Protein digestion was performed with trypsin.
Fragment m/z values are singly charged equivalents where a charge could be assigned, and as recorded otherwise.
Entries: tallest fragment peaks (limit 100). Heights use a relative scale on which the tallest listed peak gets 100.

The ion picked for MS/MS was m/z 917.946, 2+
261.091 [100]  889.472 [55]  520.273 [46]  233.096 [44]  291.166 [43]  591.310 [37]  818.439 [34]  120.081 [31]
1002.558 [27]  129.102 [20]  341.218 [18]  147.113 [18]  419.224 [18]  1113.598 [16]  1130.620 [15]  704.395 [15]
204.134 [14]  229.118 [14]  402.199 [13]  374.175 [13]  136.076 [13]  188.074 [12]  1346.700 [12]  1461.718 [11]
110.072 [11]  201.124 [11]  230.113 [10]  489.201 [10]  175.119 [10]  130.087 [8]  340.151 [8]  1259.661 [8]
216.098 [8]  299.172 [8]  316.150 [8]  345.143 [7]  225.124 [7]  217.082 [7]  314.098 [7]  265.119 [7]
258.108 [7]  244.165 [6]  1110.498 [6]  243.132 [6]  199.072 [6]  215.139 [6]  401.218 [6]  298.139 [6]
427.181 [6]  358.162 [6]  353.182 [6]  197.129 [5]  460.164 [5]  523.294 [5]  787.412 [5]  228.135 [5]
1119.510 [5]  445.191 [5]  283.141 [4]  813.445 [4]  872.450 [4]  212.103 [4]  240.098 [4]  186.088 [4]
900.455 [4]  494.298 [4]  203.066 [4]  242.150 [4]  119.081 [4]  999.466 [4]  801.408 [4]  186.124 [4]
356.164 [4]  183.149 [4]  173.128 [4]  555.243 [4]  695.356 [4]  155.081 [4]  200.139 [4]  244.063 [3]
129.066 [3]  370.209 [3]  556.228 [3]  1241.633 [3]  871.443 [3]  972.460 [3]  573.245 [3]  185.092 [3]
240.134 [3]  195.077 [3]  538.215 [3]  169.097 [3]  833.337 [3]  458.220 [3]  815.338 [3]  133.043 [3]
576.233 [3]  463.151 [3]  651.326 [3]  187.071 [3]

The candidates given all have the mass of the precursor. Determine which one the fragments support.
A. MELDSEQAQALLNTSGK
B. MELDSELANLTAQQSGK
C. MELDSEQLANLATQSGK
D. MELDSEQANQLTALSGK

Candidate C, MELDSEQLANLATQSGK. The matched b and y ions number 13 for A, 12 for B, 19 for C and 13 for D.

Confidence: very strong
Fragment assignments:
- 129.102: y1-H2O
- 130.087: y1-NH3
- 147.113: y1
- 186.088: internal AN
- 186.124: y2-H2O
- 199.072: internal SE-H2O
- 200.139: internal NL-CO
- 201.124: internal LD-CO
- 203.066: internal DS
- 204.134: y2
- 212.103: internal TQ-H2O
- 215.139: internal EL-CO
- 216.098: internal QS
- 217.082: internal SE
- 225.124: internal EL-H2O
- 228.135: internal NL
- 229.118: internal LD
- 230.113: internal TQ
- 233.096: a2
- 240.098: internal EQ-H2O
- 242.150: internal QL
- 243.132: internal EL
- 258.108: internal EQ
- 261.091: b2
- 291.166: y3
- 298.139: internal LDS-H2O
- 299.172: internal LAN
- 316.150: internal LDS
- 340.151: internal ELD-H2O
- 345.143: internal SEQ
- 356.164: b3-H2O
- 358.162: internal ELD
- 370.209: internal ANLA
- 374.175: b3
- 401.218: y4-H2O
- 402.199: y4-NH3
- 419.224: y4
- 445.191: internal ELDS
- 460.164: internal DSEQ
- 489.201: b4
- 520.273: y5
- 576.233: b5
- 591.310: y6
- 704.395: y7
- 801.408: y8-NH3
- 818.439: y8
- 833.337: b7
- 872.450: y9-NH3
- 889.472: y9
- 1002.558: y10
- 1113.598: y11-NH3
- 1130.620: y11
- 1259.661: y12
- 1346.700: y13
- 1461.718: y14